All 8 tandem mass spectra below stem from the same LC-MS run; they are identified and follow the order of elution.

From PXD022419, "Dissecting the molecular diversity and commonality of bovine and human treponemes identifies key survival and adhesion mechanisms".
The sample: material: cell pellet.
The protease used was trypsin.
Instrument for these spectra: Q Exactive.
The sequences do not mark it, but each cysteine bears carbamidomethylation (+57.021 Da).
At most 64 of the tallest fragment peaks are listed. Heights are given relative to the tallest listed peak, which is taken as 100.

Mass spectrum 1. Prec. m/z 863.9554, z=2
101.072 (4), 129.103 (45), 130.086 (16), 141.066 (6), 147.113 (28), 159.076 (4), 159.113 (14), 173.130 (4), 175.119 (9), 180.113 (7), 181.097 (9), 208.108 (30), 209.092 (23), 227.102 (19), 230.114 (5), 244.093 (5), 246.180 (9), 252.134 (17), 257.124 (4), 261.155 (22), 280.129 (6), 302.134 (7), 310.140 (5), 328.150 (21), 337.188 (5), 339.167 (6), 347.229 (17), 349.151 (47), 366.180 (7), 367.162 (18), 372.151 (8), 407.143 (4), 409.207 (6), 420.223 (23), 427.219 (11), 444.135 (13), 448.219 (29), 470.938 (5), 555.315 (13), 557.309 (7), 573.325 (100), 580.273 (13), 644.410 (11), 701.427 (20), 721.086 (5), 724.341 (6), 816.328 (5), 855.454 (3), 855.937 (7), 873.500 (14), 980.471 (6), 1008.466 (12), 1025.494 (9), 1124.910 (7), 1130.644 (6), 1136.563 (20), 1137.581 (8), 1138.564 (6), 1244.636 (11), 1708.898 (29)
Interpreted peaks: 101.072 (a(1)), 129.103 (y(1)-H2O), 130.086 (y(1)-NH3), 141.066 (internal AS-H2O), 147.113 (y(1)), 159.076 (internal AS), 208.108 (b(2)-H2O), 209.092 (b(2)-NH3), 227.102 (internal PE), 230.114 (internal QT), 244.093 (internal DQ), 246.180 (y(2)), 257.124 (internal QQ), 280.129 (b(3)-NH3), 302.134 (internal SVD), 310.140 (internal PET-H2O), 328.150 (internal PET), 347.229 (y(3)), 366.180 (b(4)-H2O), 367.162 (b(4)-NH3), 372.151 (internal DQQ), 427.219 (internal PETV), 555.315 (y(5)-H2O), 573.325 (y(5)), 580.273 (b(6)-H2O), 701.427 (y(6)), 855.454 (precursor-NH3 2+), 873.500 (y(8)), 1008.466 (b(10)-H2O), 1136.563 (b(11)-H2O), 1244.636 (y(11))
Ranked matches:
1) QPASVDQQTAKPETVK - probable, 90%
Modified residues: none | Molecular formula: C73H123N21O27 | Precursor error: +3.8 ppm

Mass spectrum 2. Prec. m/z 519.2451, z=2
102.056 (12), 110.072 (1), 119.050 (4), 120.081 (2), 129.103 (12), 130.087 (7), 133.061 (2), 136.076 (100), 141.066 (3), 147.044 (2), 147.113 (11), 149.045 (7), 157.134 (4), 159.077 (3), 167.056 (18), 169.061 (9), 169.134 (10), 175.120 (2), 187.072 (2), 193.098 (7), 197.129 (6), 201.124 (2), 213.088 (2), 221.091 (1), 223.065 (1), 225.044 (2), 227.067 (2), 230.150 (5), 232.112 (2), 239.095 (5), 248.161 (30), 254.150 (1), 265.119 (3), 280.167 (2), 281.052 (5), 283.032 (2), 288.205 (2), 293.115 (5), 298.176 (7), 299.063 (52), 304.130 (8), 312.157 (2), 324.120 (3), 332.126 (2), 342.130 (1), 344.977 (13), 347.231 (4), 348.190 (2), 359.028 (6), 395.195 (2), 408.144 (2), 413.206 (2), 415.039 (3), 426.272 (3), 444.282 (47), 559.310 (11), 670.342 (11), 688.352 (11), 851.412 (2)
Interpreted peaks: 102.056 (a(1)), 129.103 (y(1)-H2O), 130.087 (y(1)-NH3), 136.076 (imm Y), 147.113 (y(1)), 159.077 (a(2)), 169.061 (b(2)-H2O), 169.134 (internal PV-CO), 187.072 (b(2)), 193.098 (internal GY-CO), 197.129 (internal PV), 201.124 (internal VT), 213.088 (internal DP), 221.091 (internal GY), 230.150 (y(2)-H2O), 248.161 (y(2)), 265.119 (internal YE-CO), 280.167 (internal PVT-H2O), 293.115 (internal YE), 298.176 (internal PVT), 312.157 (internal DPV), 324.120 (internal EDP-H2O), 332.126 (b(3)-H2O), 342.130 (internal EDP), 347.231 (y(3)), 408.144 (internal YED), 413.206 (internal DPVT), 426.272 (y(4)-H2O), 444.282 (y(4)), 559.310 (y(5)), 670.342 (y(6)-H2O), 688.352 (y(6)), 851.412 (y(7))
Ranked matches:
1) EGYEDPVTK - secure, 99%
Modified residues: none | Molecular formula: C45H68N10O18 | Precursor error: +4.2 ppm

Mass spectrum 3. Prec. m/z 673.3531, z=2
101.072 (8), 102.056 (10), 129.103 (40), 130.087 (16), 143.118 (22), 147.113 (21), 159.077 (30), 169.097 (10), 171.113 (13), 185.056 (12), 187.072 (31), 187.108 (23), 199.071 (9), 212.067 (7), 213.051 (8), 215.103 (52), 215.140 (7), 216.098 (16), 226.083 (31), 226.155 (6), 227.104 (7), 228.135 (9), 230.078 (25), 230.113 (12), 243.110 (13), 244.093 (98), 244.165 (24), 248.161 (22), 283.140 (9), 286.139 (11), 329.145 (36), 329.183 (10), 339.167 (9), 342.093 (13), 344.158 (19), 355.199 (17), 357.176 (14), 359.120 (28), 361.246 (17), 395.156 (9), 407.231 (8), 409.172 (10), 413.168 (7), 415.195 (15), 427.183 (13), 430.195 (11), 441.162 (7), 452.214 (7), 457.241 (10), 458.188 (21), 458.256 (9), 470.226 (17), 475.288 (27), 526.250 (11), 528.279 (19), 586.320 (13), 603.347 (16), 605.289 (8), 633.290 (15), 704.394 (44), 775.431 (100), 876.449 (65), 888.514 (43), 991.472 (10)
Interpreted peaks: 101.072 (imm Q), 102.056 (imm E), 129.103 (y(1)-H2O), 130.087 (y(1)-NH3), 147.113 (y(1)), 187.108 (a(2)), 215.103 (b(2)), 248.161 (y(2)), 329.145 (b(3)), 329.183 (internal NLT), 344.158 (internal TQN), 359.120 (internal DNE), 361.246 (y(3)), 415.195 (internal ATQN), 430.195 (a(4)), 441.162 (b(4)-NH3), 457.241 (internal TQNL), 458.188 (b(4)), 458.256 (y(4)-NH3), 475.288 (y(4)), 586.320 (y(5)-NH3), 603.347 (y(5)), 704.394 (y(6)), 775.431 (y(7)), 888.514 (y(8))
Ranked matches:
1) VDNEIATQNLTK - secure, 99%
Modified residues: none | Molecular formula: C56H96N16O22 | Precursor error: +2.3 ppm
Probably mixed in: DAGLDPEKDYPK (2+, m/z 674.33): 187.072 (b(2)), 244.093 (b(3)), 244.165 (y(2)), 357.176 (b(4)), 407.231 (y(3)), 876.449 (y(7)), 991.472 (y(8))

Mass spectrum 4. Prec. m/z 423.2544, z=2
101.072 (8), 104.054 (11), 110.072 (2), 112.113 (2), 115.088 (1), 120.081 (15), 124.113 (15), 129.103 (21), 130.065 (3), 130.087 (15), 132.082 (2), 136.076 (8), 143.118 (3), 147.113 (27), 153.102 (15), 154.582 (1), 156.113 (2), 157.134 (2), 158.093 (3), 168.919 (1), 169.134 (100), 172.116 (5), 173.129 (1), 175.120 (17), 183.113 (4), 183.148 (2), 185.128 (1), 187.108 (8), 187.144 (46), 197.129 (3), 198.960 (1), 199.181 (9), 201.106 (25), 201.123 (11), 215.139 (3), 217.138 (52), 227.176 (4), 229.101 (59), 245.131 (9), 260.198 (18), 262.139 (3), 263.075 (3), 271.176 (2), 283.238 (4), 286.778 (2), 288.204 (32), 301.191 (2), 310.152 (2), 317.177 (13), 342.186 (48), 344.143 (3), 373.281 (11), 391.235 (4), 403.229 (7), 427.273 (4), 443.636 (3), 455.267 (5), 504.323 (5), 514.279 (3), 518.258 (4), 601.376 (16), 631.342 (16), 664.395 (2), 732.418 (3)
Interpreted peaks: 104.054 (imm M), 129.103 (y(1)-H2O), 130.087 (y(1)-NH3), 147.113 (y(1)), 217.138 (a(2)), 245.131 (b(2)), 260.198 (y(2)), 301.191 (y(5) 2+), 342.186 (b(3)), 373.281 (y(3)), 455.267 (internal PMLL), 504.323 (y(4)), 601.376 (y(5)), 732.418 (y(6))
Ranked matches:
1) IMPMLLK - secure, 99%
Modified residues: none | Molecular formula: C39H72N8O8S2 | Precursor error: +3.3 ppm

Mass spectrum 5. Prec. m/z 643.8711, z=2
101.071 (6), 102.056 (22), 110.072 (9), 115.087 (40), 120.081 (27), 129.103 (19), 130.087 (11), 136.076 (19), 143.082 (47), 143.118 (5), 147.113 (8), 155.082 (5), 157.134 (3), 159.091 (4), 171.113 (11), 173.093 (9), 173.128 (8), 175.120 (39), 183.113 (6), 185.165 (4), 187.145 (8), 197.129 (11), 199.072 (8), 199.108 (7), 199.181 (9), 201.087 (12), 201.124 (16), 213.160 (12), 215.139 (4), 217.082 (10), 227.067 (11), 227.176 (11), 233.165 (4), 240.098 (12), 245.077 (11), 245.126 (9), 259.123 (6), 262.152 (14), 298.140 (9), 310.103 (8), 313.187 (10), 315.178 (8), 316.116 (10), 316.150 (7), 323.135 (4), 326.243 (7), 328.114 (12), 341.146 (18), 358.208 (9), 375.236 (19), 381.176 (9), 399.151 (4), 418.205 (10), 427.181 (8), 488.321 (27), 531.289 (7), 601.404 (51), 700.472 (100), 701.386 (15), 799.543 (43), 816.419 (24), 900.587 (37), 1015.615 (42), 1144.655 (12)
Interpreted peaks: 102.056 (imm E), 115.087 (a(2)), 143.082 (b(2)), 173.093 (internal AE-CO), 173.128 (internal TV-CO), 175.120 (y(1)), 183.113 (internal TV-H2O), 185.165 (internal VL-CO), 199.072 (internal DT-H2O), 199.181 (internal LI-CO), 201.087 (internal AE), 201.124 (internal TV), 213.160 (internal VL), 217.082 (internal DT), 227.067 (internal ED-H2O), 227.176 (internal LI), 245.077 (internal ED), 245.126 (y(2)-NH3), 262.152 (y(2)), 298.140 (internal DTV-H2O), 316.116 (internal AED), 316.150 (internal DTV), 326.243 (internal VLI), 358.208 (y(3)-NH3), 375.236 (y(3)), 488.321 (y(4)), 601.404 (y(5)), 700.472 (y(6)), 799.543 (y(7)), 900.587 (y(8)), 1015.615 (y(9)), 1144.655 (y(10))
Ranked matches:
1) AAEDTVVLILSR - secure, 99%
Modified residues: none | Molecular formula: C56H99N15O19 | Precursor error: +2.7 ppm

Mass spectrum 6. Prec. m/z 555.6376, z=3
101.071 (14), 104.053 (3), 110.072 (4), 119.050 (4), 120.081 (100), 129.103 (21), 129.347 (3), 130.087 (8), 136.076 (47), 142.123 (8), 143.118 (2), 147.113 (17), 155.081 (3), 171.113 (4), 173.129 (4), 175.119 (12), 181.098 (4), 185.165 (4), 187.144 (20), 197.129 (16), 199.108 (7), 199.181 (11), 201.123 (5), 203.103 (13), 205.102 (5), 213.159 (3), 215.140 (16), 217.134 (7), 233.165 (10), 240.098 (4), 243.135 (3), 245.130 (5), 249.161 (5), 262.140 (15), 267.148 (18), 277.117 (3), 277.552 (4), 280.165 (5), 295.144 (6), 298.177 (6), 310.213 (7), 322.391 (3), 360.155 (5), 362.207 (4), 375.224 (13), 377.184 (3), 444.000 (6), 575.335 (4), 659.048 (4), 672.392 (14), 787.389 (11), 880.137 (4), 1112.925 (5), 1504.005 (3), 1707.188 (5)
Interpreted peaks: 101.071 (imm Q), 120.081 (imm F), 129.103 (y(1)-H2O), 130.087 (y(1)-NH3), 147.113 (y(1)), 171.113 (internal PT-CO), 173.129 (internal TV-CO), 181.098 (internal PT-H2O), 185.165 (internal VI-CO), 187.144 (a(2)), 197.129 (b(2)-H2O), 199.108 (internal PT), 201.123 (internal TV), 213.159 (internal VI), 215.140 (b(2)), 262.140 (y(2)), 267.148 (internal FF-CO), 277.117 (internal FE), 280.165 (internal PTV-H2O), 295.144 (internal FF), 298.177 (internal PTV), 310.213 (b(3)-H2O), 362.207 (internal TLF), 375.224 (y(3)), 575.335 (y(5)), 672.392 (y(6))
Ranked matches:
1) LTLFFEQNPTVIDK - probable, 90%
Modified residues: none | Molecular formula: C78H121N17O23 | Precursor error: +5.3 ppm

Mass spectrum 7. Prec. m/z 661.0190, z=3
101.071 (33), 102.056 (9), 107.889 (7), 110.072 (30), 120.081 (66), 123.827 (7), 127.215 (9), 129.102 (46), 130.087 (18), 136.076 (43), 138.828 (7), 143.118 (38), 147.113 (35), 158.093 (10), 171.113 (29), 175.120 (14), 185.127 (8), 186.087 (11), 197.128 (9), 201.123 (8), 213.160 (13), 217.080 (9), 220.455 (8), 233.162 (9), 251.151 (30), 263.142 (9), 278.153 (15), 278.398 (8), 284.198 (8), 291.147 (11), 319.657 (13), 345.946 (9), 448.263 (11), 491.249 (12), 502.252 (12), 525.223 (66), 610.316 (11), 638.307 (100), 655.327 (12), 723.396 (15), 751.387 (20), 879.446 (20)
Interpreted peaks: 101.071 (imm Q), 110.072 (imm H), 129.102 (y(1)-H2O), 130.087 (y(1)-NH3), 143.118 (internal AV-CO), 147.113 (y(1)), 158.093 (internal NA-CO), 171.113 (internal AV), 185.127 (internal IA), 186.087 (internal NA), 251.151 (b(2)), 278.153 (y(2)), 319.657 (b(5) 2+), 448.263 (y(4)), 525.223 (b(4)), 610.316 (a(5)), 638.307 (b(5)), 723.396 (a(6)), 751.387 (b(6)), 879.446 (b(7))
Ranked matches:
1) HLCNLLQINAGDIAAVMK - probable, 90%
Modified residues: only the fixed ones | Molecular formula: C85H145N25O25S2 | Precursor error: +3.4 ppm

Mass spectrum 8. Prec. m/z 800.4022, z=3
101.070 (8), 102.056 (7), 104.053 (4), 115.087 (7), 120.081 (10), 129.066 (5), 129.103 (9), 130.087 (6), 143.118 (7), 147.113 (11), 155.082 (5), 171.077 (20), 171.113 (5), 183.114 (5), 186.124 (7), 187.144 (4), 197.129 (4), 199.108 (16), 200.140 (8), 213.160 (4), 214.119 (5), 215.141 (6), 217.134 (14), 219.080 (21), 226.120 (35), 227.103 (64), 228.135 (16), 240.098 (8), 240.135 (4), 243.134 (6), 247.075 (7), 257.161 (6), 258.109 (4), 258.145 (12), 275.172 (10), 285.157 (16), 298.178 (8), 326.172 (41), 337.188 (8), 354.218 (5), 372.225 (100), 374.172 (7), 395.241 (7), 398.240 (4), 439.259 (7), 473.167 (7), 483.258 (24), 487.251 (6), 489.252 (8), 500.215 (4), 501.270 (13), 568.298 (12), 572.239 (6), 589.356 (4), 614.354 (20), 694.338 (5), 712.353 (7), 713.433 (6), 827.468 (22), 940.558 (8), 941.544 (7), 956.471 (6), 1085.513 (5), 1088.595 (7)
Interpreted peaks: 101.070 (imm Q), 102.056 (imm E), 104.053 (imm M), 120.081 (imm F), 129.103 (y(1)-H2O), 130.087 (y(1)-NH3), 147.113 (y(1)), 219.080 (a(2)), 247.075 (b(2)), 257.161 (y(2)-H2O), 258.145 (y(2)-NH3), 275.172 (y(2)), 326.172 (internal PEV), 354.218 (y(3)-H2O), 372.225 (y(3)), 374.172 (internal PFE), 439.259 (internal PEVL), 473.167 (b(4)), 483.258 (y(4)-H2O), 501.270 (y(4)), 568.298 (internal PEVLE), 572.239 (b(5)), 614.354 (y(5)), 713.433 (y(6)), 827.468 (y(7)), 940.558 (y(8))
Ranked matches:
1) DMPEVLESGPFEQLNVLEPQK - secure, 99%
Modified residues: none | Molecular formula: C106H167N25O36S | Precursor error: +5.1 ppm